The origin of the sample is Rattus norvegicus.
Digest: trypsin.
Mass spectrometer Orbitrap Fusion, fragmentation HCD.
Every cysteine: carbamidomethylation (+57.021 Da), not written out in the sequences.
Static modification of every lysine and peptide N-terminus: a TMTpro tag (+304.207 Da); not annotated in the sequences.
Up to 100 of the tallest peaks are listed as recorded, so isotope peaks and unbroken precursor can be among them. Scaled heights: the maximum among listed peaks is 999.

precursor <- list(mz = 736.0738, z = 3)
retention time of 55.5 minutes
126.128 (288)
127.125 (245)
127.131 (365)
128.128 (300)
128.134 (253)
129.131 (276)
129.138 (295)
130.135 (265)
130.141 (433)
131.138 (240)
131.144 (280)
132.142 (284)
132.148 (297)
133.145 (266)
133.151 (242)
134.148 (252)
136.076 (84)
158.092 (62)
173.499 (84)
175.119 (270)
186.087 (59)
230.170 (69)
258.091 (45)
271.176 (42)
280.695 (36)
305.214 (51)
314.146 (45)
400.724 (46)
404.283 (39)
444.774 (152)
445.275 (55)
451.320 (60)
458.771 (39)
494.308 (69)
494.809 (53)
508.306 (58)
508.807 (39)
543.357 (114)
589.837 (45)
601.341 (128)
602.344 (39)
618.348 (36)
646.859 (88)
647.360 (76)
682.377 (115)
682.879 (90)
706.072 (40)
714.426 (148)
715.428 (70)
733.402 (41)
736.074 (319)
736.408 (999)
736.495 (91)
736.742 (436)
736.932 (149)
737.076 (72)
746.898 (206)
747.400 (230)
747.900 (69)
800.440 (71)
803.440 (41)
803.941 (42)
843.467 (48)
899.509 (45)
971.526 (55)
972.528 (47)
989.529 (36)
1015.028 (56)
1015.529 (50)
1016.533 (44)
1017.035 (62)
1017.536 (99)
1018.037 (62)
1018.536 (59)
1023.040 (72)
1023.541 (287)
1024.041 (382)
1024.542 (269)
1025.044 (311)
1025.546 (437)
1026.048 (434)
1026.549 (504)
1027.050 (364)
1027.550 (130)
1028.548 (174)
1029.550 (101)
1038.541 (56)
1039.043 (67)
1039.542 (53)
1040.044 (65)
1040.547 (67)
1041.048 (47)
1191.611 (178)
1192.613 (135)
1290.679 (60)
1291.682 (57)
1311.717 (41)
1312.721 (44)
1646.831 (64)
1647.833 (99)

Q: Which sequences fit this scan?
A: VRPCVVYGGAEIGQQIR
Estimated confidence: 0.99

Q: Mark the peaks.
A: reporter ion = 126.128, reporter ion = 127.125, reporter ion = 127.131, reporter ion = 128.128, reporter ion = 128.134, reporter ion = 129.131, reporter ion = 129.138, reporter ion = 130.135, reporter ion = 130.141, reporter ion = 131.138, reporter ion = 131.144, reporter ion = 132.142, reporter ion = 132.148, reporter ion = 133.145, reporter ion = 133.151, reporter ion = 134.148, imm(Y) = 136.076, y1-17 = 158.092, y1 = 175.119, GQ internal = 186.087, PC internal = 258.091, y2-17 = 271.176, b2^2+ = 280.695, intact tag = 305.214, GQQ internal = 314.146, b4-17^2+ = 400.724, b1 = 404.283, b5^2+ = 458.771, b6^2+ = 508.306, b6^2+ 13C = 508.807, b2-17 = 543.357, b7^2+ = 589.837, y5 = 601.341, y5 13C = 602.344, b8^2+ = 618.348, b9^2+ = 646.859, b9^2+ 13C = 647.360, b10^2+ = 682.377, b10^2+ 13C = 682.879, y6 = 714.426, y6 13C = 715.428, parent^3+ = 736.074, b11^2+ = 746.898, b11^2+ 13C = 747.400, b11^2+ 13C2 = 747.900, b4-17 = 800.440, b12^2+ = 803.440, b12^2+ 13C = 803.941, y7 = 843.467, b5-17 = 899.509, y9 = 971.526, y9 13C = 972.528, y10 = 1028.548, y10 13C = 1029.550, y11 = 1191.611, y11 13C = 1192.613, y12 = 1290.679, y12 13C = 1291.682, y15 = 1646.831, y15 13C = 1647.833

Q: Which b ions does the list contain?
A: b1, b2, b5, b6, b7, b8, b9, b10, b11 and b12.